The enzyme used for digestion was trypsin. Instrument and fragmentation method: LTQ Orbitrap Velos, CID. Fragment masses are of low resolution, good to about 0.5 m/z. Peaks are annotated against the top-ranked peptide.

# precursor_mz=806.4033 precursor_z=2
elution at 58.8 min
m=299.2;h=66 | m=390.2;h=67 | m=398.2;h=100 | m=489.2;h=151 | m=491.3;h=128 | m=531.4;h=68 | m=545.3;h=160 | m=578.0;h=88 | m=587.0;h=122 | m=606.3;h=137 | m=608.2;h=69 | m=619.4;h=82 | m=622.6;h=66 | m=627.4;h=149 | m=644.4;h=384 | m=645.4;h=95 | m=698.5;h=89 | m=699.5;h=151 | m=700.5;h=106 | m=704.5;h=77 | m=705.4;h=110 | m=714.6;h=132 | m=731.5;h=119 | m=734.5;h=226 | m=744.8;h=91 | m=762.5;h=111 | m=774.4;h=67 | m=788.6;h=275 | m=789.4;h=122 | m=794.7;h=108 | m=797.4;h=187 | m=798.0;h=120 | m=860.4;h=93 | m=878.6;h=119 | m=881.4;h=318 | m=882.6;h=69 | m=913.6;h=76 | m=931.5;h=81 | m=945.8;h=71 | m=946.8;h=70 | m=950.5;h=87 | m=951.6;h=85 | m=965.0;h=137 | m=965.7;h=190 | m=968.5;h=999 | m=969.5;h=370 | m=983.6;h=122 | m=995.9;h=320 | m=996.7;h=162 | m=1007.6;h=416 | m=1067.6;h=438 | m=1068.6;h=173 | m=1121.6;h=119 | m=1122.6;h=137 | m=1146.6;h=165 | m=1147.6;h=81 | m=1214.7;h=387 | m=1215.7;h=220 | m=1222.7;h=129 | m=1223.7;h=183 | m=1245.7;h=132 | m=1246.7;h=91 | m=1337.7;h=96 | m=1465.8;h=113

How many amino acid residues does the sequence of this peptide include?
14 residues long.

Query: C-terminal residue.
K, lysine.

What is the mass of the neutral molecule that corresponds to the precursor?
Using (m/z − 1.00728) × 2, the mass is 1610.792 Da.

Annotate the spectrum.
y3 390.2, y4 491.3, y5 619.4, y6 734.5, y7 881.4, y8 968.5, y9 1067.6, y10 1214.7, y10^2 608.2, b3 299.2, b5 545.3, b6 644.4, b7 731.5, b8 878.6, b10 1121.6, b11 1222.7, b12 1337.7, b13 1465.8, y8-H2O 950.5, b6-NH3 627.4, y12^2 or b7-NH3 714.6, p-H2O^2 797.4, b6 M+1 645.4, y7 M+1 882.6, y8 M+1 969.5, y9 M+1 1068.6, y10 M+1 1215.7

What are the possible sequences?
AINVFVSFDQTDQK [near certain, 99%]